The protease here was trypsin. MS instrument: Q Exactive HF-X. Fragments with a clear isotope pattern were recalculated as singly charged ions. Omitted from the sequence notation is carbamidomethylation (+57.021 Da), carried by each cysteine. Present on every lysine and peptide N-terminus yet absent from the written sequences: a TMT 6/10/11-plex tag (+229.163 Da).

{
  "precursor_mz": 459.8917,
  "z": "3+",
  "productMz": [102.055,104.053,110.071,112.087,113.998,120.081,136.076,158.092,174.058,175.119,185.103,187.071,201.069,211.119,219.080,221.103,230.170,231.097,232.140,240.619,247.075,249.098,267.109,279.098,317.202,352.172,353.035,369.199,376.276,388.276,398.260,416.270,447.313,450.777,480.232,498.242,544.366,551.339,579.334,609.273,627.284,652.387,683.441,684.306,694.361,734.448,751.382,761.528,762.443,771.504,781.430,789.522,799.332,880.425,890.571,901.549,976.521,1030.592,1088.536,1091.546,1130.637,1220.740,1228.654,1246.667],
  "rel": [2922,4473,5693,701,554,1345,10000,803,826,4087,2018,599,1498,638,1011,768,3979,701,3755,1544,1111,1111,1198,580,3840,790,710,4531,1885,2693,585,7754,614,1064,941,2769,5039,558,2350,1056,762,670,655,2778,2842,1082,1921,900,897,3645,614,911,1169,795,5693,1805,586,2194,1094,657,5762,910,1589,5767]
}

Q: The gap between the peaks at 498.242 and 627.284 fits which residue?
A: Taking the difference yields 129.042, in agreement with glutamate (E), residue mass 129.043.

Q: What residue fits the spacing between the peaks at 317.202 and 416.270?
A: Taking the difference yields 99.068, in agreement with valine (V), residue mass 99.068.

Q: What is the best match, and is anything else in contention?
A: SVYDGEEHGR, confident, 99%

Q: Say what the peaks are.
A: 175.119 is y1 | 232.140 is y2 | 369.199 is y3 | 185.103 is y3(2+) | 498.242 is y4 | 627.284 is y5 | 684.306 is y6 | 799.332 is y7 | 317.202 is b1 | 416.270 is b2 | 579.334 is b3 | 694.361 is b4 | 751.382 is b5 | 880.425 is b6 | 158.092 is y1-NH3 | 352.172 is y3-NH3 | 480.232 is y4-H2O | 240.619 is y4-H2O(2+) | 609.273 is y5-H2O | 398.260 is b2-H2O | 388.276 is a2 | 551.339 is a3 | 187.071 is GE internal | 249.098 is EH-H2O internal | 267.109 is EH internal | 279.098 is YD internal | 102.055 is immonium E | 110.071 is immonium H | 112.087 is immonium R-NH3 | 136.076 is immonium Y | 230.170 is whole tag

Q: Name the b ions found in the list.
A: b1, b2, b3, b4, b5 and b6.

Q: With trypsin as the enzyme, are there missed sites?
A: The peptide contains none.